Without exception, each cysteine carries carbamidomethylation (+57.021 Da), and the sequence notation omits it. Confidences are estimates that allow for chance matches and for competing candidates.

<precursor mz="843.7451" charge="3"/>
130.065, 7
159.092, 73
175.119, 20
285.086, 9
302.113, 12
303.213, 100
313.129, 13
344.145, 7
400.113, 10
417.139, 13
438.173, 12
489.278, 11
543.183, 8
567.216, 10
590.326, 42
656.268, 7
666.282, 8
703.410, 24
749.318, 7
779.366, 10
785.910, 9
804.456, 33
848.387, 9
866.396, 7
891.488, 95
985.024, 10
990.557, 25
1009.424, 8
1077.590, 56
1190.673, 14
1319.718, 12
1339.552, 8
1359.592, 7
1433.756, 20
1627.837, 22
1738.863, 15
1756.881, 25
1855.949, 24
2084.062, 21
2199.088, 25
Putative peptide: GSWDDLVEGHNELSVSTLTADKR
How sure: 99%
Also possible: n/a
Modified residues: none
Theoretical neutral mass: 2528.2143 Da
Mass error: -0.3 ppm
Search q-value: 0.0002
Precursor neutral mass: 2528.213 Da
Order not shown by the fragments: G1-W3, A20-D21
Assigned peaks: 159.09 -> imm W, 175.12 -> y1, 302.11 -> internal WD, 303.21 -> y2, 313.13 -> b3-H2O, 344.15 -> internal DDL, 417.14 -> internal WDD, 438.17 -> internal EGHN, 489.28 -> y4, 543.18 -> b5-H2O, 590.33 -> y5, 656.27 -> b6-H2O, 703.41 -> y6, 785.91 -> y14²⁺, 804.46 -> y7, 891.49 -> y8, 985.02 -> y18²⁺, 990.56 -> y9, 1077.59 -> y10, 1190.67 -> y11, 1319.72 -> y12, 1339.55 -> b12, 1433.76 -> y13, 1627.84 -> y15, 1738.86 -> y16-H2O, 1756.88 -> y16, 1855.95 -> y17, 2084.06 -> y19, 2199.09 -> y20

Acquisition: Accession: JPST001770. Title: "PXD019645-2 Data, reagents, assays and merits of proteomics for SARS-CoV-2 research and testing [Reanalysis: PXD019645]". Digestion was done with trypsin. Instrument = Orbitrap Fusion Lumos.